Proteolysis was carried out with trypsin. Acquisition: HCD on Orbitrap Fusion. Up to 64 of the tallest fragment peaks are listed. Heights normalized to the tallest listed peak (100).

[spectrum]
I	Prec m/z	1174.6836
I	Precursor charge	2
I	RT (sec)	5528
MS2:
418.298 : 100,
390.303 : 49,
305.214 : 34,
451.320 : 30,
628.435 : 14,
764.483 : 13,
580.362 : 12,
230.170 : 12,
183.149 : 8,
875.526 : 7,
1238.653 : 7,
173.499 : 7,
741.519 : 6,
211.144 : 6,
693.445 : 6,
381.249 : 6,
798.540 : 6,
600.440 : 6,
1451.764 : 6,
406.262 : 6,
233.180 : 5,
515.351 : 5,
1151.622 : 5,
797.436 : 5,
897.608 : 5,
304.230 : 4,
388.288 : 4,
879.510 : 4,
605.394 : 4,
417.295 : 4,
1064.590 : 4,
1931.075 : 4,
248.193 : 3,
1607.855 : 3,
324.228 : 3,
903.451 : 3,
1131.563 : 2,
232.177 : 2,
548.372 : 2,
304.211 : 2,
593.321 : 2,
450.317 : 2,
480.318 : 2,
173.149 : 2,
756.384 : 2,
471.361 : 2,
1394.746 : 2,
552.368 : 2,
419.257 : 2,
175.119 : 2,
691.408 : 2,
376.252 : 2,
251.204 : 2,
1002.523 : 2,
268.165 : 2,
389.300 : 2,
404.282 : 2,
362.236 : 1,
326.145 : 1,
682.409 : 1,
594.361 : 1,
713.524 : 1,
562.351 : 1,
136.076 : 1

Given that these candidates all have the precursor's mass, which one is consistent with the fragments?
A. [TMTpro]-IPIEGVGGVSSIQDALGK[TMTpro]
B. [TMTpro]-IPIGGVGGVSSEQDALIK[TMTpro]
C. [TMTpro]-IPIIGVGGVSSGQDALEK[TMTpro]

C, i.e. [TMTpro]-IPIIGVGGVSSGQDALEK[TMTpro].

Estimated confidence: 99%
Fragment ions: {"183.149": "int PI-CO", "211.144": "int PI", "305.214": "intact tag", "324.228": "int PII", "381.249": "int PIIG", "390.303": "a1", "418.298": "b1", "451.320": "y1", "480.318": "int PIIGV", "515.351": "b2", "562.351": "y2-H2O", "580.362": "y2", "600.440": "a3", "628.435": "b3", "693.445": "y3", "713.524": "a4", "741.519": "b4", "764.483": "y4", "798.540": "b5", "879.510": "y5", "897.608": "b6", "1064.590": "y7", "1151.622": "y8", "1238.653": "y9", "1394.746": "y11", "1451.764": "y12", "1607.855": "y14", "1931.075": "y17"}